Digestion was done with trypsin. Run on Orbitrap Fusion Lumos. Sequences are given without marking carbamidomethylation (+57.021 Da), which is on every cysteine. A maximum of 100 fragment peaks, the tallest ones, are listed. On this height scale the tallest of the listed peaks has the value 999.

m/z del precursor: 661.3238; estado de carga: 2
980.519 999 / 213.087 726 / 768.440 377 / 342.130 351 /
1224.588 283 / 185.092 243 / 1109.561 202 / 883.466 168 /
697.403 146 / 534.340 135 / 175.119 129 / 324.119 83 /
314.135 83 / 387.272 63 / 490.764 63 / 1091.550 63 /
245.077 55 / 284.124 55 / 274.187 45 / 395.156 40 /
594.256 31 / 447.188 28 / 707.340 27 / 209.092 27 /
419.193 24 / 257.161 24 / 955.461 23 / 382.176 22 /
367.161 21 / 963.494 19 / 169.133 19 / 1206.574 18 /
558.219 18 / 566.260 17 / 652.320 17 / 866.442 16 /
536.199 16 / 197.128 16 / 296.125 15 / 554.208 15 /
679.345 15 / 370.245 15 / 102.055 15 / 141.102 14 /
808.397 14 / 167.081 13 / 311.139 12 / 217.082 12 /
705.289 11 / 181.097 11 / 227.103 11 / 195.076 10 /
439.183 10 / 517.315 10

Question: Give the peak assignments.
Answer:
y1 175.119
y2 274.187
y3 387.272
y4 534.340
y5 697.403
y6 768.440
y7 883.466
y8 980.519
y8^2 490.764
y9 1109.561
y10 1224.588
b2 213.087
b3 342.130
b4 439.183
b5 554.208
y2-NH3 257.161
y3-NH3 370.245
y4-NH3 517.315
y7-NH3 866.442
y8-NH3 963.494
y9-H2O 1091.550
y10-H2O 1206.574
b2-H2O 195.076
b3-H2O 324.119
b5-H2O 536.199
a2 185.092
a3 314.135
prec-H2O^2 652.320
int. EP-H2O 209.092
int. DE-CO 217.082
int. EP 227.103
int. DE 245.077
int. PDA 284.124
int. YF 311.139
int. AYF 382.176
int. PDAY 447.188
int. PDAYF 594.256
int. PDAYFL 707.340
immonium E 102.055

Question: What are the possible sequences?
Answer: PDEPDAYFLVR [secure]

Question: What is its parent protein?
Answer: Uncharacterized protein (CTM46_09460, A0A2D3LMC5), residues 433 to 443; the same sequence is also encoded elsewhere (other genes: 12).

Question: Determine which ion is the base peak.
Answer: The identity of the m/z 980.519 peak is y8: the last 8 residues (PDAYFLVR), charge 1+.

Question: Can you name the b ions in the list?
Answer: b2, b3, b4 and b5.

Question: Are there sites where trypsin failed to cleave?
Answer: The peptide contains none.